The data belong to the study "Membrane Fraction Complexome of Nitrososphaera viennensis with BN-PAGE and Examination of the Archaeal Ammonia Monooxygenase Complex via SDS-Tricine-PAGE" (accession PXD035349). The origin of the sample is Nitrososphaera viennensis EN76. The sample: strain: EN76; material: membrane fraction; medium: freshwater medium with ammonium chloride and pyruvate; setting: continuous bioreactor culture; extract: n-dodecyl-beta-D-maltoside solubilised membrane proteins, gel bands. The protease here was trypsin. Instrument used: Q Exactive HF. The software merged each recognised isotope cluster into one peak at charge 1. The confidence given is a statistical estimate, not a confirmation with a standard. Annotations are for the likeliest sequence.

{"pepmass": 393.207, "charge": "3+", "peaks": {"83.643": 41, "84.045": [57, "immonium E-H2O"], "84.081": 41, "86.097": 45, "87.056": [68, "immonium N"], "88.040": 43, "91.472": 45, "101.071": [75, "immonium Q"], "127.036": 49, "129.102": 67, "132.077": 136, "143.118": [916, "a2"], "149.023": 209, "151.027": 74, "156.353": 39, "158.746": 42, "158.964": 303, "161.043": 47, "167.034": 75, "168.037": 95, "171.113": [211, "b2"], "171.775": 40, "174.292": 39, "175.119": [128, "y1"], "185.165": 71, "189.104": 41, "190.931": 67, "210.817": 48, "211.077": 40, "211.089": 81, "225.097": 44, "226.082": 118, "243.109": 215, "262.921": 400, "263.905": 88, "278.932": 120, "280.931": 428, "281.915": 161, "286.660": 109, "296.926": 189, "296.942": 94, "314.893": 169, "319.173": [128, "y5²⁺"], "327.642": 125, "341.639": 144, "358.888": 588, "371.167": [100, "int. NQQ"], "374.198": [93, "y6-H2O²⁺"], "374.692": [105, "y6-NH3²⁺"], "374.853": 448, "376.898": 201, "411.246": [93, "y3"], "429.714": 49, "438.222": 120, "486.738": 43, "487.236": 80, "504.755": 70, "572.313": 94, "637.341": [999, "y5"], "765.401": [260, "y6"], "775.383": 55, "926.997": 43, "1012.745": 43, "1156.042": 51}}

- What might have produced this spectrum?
  * AVNQQPEHVR	0.99